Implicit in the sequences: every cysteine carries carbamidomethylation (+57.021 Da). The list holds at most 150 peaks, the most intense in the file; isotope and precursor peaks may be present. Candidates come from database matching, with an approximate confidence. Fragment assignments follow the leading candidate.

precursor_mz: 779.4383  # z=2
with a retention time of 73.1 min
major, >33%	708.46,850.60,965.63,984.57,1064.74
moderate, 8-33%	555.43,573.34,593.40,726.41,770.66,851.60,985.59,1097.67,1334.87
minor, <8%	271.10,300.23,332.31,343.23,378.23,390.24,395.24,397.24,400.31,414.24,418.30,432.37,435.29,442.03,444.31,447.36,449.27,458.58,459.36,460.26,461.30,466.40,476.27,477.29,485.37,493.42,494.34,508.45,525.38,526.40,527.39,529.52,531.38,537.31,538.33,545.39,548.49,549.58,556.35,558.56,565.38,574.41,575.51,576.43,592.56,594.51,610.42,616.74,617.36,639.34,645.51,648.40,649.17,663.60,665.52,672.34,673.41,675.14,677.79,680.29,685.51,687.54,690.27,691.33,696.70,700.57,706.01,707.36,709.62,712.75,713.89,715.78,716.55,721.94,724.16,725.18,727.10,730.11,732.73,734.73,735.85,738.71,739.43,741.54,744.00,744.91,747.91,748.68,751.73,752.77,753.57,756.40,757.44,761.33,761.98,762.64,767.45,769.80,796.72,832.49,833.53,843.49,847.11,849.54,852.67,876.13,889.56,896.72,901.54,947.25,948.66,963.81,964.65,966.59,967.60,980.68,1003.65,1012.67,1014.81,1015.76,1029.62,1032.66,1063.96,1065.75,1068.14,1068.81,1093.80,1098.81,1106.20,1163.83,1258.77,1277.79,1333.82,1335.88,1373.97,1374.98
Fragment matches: 526.40 [y4] | 753.57 [y6] | 850.60 [y7] | 965.63 [y8] | 1064.74 [y9] | 1163.83 [y10] | 1277.79 [y11] | 1334.87 [y12] | 494.34 [b5] | 593.40 [b6] | 708.46 [b7] | 1032.66 [b10] | 1258.77 [b12] | 1373.97 [b13] | 476.27 [b5-H2O] | 477.29 [b5-NH3] | 576.43 [b6-NH3] | 901.54 [b9-H2O] | 466.40 [a5] | 573.34 [b11 2+ or y10-H2O 2+] | 770.66 [parent-H2O 2+] | 527.39 [y4 13C] | 594.51 [b6 13C] | 709.62 [b7 13C] | 851.60 [y7 13C] | 966.59 [y8 13C] | 1065.75 [y9 13C] | 1335.88 [y12 13C] | 1374.98 [b13 13C]
Hits:
- SK[Label:13C(6)15N(2)]GNVVDPNILIDR[Label:13C(6)15N(4)]: confident
Modifications: a heavy SILAC label on K2 and a heavy SILAC label on R14; Monoisotopic mass: 1556.8641 Da; Precursor mass error: -1.3 ppm; Intensity explained: 50%; Backbone bonds with an ion: 10 of 13; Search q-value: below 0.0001; Taxon: Staphylococcus aureus; Measured neutral mass: 1556.862 Da

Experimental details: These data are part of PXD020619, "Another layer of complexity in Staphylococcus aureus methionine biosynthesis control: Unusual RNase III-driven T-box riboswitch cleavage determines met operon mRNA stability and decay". The sample was obtained from Staphylococcus aureus subsp. aureus str. Newman. The digestion used trypsin. The fragments were produced by CID. Fragment m/z values are accurate only to about 0.5.